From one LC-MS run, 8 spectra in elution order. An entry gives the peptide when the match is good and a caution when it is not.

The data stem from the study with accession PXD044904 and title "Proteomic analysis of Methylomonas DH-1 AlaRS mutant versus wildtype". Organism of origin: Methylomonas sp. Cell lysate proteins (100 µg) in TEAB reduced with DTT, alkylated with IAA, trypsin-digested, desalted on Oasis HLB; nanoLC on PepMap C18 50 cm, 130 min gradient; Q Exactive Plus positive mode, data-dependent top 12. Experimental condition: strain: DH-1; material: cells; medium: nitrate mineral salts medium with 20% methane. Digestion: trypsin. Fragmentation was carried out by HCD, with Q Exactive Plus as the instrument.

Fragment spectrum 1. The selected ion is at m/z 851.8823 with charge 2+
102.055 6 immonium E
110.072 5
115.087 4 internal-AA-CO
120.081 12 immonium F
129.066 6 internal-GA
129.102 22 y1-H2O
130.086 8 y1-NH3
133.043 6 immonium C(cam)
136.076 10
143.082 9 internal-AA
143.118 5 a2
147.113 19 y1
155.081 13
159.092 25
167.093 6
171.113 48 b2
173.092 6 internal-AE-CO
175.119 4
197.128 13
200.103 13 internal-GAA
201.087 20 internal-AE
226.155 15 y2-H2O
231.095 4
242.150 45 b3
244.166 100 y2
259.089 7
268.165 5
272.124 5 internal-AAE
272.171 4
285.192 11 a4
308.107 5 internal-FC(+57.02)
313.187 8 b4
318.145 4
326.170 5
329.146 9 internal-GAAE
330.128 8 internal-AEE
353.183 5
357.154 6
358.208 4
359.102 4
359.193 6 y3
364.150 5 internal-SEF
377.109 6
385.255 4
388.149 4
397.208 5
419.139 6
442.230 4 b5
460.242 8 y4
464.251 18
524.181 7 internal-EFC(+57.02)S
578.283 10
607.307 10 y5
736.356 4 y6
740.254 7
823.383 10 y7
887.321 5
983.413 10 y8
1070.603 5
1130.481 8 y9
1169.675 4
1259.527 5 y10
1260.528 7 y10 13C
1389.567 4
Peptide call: LGAAEEFC(+57.02)SEFTDPK selected as M+2
Posterior probability: 0.99
Also possible: none in contention
Elemental formula: C74H109N17O27S | Cleavages seen: 13 of 14 | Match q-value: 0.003 | Neutral mass: 1701.750 Da (M+2 peak) | Stretches of unproven order: L1-G2

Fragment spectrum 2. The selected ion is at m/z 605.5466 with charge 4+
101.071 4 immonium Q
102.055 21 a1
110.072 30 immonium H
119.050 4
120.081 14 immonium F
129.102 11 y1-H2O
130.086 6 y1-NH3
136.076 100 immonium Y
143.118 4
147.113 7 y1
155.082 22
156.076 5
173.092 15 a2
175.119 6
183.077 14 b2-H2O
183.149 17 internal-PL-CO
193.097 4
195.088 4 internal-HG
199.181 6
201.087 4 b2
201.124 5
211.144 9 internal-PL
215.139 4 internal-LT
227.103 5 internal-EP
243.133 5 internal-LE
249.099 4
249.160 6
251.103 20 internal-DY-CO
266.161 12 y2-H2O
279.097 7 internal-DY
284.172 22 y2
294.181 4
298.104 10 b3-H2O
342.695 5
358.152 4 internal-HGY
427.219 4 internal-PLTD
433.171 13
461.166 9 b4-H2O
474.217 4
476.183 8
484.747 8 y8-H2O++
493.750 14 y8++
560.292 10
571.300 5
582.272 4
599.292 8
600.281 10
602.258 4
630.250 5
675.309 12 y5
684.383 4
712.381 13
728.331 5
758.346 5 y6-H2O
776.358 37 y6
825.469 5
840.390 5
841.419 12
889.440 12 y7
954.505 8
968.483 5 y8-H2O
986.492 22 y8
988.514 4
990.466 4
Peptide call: EADYLLQHGYLEPLTDFEHK selected as M+1
Posterior probability: 0.90
Also possible: none in contention
Elemental formula: C111H160N26O35 | Cleavages seen: 7 of 19 | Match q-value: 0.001 | Neutral mass: 2418.157 Da (M+1 peak) | Stretches of unproven order: E1-A2, D3-E12, D16-E18

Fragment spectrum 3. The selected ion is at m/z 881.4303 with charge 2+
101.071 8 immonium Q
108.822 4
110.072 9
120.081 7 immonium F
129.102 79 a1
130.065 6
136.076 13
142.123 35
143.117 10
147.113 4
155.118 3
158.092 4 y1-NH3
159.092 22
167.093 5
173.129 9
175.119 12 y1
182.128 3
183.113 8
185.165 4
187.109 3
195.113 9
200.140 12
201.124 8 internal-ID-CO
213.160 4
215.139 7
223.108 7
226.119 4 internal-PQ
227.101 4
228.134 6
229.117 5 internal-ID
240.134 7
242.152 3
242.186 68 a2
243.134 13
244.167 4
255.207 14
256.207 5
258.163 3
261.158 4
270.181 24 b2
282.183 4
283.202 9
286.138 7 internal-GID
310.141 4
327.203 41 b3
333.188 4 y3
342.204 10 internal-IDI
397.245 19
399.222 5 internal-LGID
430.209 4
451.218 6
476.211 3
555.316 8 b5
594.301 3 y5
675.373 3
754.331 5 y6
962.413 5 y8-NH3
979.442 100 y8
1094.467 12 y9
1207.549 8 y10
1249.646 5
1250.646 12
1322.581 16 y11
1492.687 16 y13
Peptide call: (+57.02)-VLGIDIDPQC(+57.02)NFSAR
Posterior probability: 0.70
Also possible: none in contention
Neutral mass: 1760.846 Da

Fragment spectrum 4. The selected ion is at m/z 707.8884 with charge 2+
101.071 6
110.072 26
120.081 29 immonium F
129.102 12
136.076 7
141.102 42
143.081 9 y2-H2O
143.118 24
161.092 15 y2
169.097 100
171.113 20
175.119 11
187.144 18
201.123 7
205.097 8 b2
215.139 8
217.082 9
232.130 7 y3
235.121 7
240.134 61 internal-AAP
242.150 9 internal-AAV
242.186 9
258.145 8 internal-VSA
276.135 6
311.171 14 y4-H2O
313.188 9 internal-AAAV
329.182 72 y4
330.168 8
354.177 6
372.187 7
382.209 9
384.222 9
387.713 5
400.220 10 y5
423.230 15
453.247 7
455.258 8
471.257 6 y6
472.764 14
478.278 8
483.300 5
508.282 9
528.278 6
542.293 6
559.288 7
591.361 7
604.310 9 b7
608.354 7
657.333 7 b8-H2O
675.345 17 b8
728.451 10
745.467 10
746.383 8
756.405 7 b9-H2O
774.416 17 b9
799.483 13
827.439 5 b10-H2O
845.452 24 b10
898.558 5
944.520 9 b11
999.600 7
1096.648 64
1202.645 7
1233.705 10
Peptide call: FGVSAAAAVAVAAPAAA
Posterior probability: 0.99
Also possible: none in contention
Elemental formula: C64H103N17O19 | Cleavages seen: 10 of 16 | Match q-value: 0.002 | Source protein: Large ribosomal subunit protein bL12 (rplL, A0A177PGJ6) | Neutral mass: 1413.762 Da | Stretches of unproven order: F1-G2, V3-A7

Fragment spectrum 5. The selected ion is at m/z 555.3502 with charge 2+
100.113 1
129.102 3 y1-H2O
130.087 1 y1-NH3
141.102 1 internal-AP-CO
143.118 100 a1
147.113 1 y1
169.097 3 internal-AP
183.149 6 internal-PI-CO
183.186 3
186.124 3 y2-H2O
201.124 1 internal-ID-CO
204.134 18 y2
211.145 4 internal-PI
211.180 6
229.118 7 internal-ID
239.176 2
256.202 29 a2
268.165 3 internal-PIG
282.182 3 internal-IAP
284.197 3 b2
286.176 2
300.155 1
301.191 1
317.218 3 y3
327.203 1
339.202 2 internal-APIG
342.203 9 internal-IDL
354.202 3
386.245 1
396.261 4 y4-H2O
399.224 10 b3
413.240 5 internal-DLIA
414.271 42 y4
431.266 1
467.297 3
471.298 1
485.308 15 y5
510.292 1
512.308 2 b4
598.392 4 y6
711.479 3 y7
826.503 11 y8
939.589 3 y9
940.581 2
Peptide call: (+57.02)-IIDLIAPIGK
Posterior probability: 0.90
Also possible: none in contention
Elemental formula: C52H92N12O14 | Cleavages seen: 9 of 9 | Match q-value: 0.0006 | Neutral mass: 1108.686 Da | Stretches of unproven order: none

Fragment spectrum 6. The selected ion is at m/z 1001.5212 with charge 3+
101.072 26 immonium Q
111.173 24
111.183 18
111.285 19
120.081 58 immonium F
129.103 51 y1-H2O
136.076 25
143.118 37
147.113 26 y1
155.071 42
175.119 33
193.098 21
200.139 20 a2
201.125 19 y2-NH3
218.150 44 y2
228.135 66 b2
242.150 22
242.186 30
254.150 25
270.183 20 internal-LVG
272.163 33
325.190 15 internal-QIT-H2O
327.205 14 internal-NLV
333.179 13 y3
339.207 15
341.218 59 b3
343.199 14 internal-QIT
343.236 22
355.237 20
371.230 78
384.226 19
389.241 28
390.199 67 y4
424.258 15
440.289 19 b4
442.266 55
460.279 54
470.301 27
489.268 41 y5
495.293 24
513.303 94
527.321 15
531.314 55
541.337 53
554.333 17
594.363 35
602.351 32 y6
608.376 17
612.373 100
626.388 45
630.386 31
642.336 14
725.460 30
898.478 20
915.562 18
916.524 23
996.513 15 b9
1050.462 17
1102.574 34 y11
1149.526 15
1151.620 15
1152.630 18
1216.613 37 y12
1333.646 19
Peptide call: LNLVENGQQITSVEFLNGENSLLVGDAK selected as M+1
Posterior probability: 0.90
Also possible: none in contention
Elemental formula: C130H213N35O46 | Cleavages seen: 12 of 27 | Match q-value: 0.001 | Neutral mass: 3001.542 Da (M+1 peak) | Stretches of unproven order: L1-N2, E5-Q9, I10-L16, G18-L22

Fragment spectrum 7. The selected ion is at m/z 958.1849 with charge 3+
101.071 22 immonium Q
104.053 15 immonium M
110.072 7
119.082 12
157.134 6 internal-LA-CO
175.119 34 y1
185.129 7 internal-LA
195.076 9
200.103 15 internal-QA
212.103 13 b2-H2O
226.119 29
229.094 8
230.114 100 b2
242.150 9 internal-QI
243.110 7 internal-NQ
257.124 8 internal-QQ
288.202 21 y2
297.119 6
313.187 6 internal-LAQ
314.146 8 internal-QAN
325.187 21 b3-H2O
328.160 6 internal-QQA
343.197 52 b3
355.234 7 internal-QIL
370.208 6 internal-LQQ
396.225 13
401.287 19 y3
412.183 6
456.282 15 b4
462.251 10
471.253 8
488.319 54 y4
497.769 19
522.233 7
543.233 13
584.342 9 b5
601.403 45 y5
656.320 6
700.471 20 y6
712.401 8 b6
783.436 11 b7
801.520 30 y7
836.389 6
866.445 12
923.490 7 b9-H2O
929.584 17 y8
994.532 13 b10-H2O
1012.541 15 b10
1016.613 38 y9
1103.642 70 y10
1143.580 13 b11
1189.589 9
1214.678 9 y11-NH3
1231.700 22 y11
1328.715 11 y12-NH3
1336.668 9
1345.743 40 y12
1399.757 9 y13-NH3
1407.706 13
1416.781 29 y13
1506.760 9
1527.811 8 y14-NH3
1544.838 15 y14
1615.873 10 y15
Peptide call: TQILQQAGTAMLAQANQSSQTVLSLLR selected as M+1
Posterior probability: 0.99
Also possible: none in contention
Elemental formula: C121H211N37O41S | Cleavages seen: 23 of 26 | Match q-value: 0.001 | Neutral mass: 2871.533 Da (M+1 peak) | Stretches of unproven order: T1-Q2, G8-A10

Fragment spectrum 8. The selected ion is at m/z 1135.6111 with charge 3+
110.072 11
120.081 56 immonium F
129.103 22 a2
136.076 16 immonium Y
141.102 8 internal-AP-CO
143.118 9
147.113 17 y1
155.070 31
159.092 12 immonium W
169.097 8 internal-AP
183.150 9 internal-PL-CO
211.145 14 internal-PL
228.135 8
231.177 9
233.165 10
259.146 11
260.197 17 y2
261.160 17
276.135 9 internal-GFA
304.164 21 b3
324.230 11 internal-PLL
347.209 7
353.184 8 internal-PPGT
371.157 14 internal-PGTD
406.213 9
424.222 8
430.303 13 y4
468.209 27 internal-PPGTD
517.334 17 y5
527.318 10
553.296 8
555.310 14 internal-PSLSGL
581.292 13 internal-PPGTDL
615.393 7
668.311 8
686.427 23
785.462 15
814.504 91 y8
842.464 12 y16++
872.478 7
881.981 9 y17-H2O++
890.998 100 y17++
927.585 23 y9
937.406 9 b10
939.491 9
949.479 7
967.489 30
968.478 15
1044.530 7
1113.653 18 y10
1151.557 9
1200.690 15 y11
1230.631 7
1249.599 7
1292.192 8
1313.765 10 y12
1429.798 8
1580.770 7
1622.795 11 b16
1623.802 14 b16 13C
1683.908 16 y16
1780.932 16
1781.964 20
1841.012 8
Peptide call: VGFAGFGDGEKPLLYAPPGTDLSWLPSLSGLLK selected as M+2
Posterior probability: 0.90
Also possible: none in contention
Elemental formula: C161H244N36O45 | Cleavages seen: 13 of 32 | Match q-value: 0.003 | Source protein: MxaS protein (A1356_03190, A0AA91D8D1) | Neutral mass: 3403.811 Da (M+2 peak) | Stretches of unproven order: V1-F3, A4-E10, K11-A16, P18-D21, P26-L28, G30-L31